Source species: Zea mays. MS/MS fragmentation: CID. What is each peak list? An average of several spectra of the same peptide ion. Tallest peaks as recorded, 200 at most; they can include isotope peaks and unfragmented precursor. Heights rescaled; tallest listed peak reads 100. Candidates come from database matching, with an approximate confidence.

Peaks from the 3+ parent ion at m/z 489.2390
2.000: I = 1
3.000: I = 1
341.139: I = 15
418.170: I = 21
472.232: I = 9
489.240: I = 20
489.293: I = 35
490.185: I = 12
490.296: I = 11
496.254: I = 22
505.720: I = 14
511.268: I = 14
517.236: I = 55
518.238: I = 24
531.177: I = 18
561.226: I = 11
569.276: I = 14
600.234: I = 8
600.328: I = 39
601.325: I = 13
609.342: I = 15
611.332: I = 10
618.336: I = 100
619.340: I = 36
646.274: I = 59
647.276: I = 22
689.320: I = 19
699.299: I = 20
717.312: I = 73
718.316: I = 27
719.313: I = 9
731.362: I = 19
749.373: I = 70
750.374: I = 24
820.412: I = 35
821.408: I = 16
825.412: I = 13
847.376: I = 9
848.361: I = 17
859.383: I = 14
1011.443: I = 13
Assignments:
418.17: b3+
472.23: internal-ETQL
489.24: a4+
490.19: internal-METQ
517.24: b4+
518.24: b4+ iso1
600.33: y5-H2O+
601.33: y5-H2O+ iso1
618.34: y5+
619.34: y5+ iso1
646.27: b5+
647.28: b5+ iso1
689.32: a6+
699.30: b6-H2O+
717.31: b6+
718.32: b6+ iso1
719.31: b6+ iso2
731.36: y6-H2O+
749.37: y6+
750.37: y6+ iso1
820.41: y7+
821.41: y7+ iso1
848.36: b7+
Assignment: KEC(cam)VEAMETQLK (confidence 0.90)
Mods: carbamidomethylation on C3; Elemental formula: C60H104N16O22S2; Order taken from the database: K1-C3, E8-K12